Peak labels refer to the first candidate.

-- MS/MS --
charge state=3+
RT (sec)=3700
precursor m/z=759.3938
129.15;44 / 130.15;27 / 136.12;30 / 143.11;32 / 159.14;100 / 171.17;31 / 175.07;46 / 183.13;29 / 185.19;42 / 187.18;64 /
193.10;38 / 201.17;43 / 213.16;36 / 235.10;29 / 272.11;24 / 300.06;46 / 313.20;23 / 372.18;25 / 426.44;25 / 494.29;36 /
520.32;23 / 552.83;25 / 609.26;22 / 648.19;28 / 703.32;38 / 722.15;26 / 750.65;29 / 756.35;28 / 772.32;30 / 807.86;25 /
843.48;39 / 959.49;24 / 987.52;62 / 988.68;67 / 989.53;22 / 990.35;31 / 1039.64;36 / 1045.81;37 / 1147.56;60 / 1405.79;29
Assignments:
ion	m/z
a2	159.14
b2	187.18
y9	987.52
b3	300.06
y1	175.07
y13++	703.32
y19++	1045.81
y9++	494.29
Y immonium	136.12
y14++	772.32
y13	1405.79
y6	648.19
y15++	807.86
a3	272.11
Best hit: SVLAEYAHPHALPELSAVSER 90%
Chemical formula: C101H158N28O32
Calculated mass: 2275.1597 Da
Species: Mycolicibacterium smegmatis
Measured neutral mass: 2275.160 Da

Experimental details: Species: Mycolicibacterium smegmatis. Conditions of this sample: material: whole cells; medium: Middlebrook 7H9; time: mid-exponential phase (OD600 0.8); genotype: nagA deletion mutant. Protein cleavage by trypsin. The instrument used was Orbitrap Fusion. Fragment tolerance: 0.5 m/z.